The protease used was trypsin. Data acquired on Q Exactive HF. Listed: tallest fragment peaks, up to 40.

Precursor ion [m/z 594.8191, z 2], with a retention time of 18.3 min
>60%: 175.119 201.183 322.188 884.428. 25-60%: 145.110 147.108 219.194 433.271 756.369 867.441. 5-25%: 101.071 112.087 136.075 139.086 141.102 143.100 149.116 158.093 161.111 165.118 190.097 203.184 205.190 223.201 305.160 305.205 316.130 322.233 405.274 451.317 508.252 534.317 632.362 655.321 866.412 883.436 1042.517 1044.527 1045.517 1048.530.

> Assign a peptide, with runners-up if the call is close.
(itraq8)-QTFGEFR (prob. 99%)

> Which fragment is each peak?
101.071: imm(Q); 112.087: imm(R-NH3); 158.093: y1-NH3+; 175.119: y1+; 305.160: y2-NH3+; 322.188: y2+; 405.274: a1+; 433.271: b1+; 508.252: y4+; 534.317: b2+; 655.321: y5+; 756.369: y6+

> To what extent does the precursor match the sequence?
Since the calculated m/z is 594.8194, the error works out to -0.4 ppm.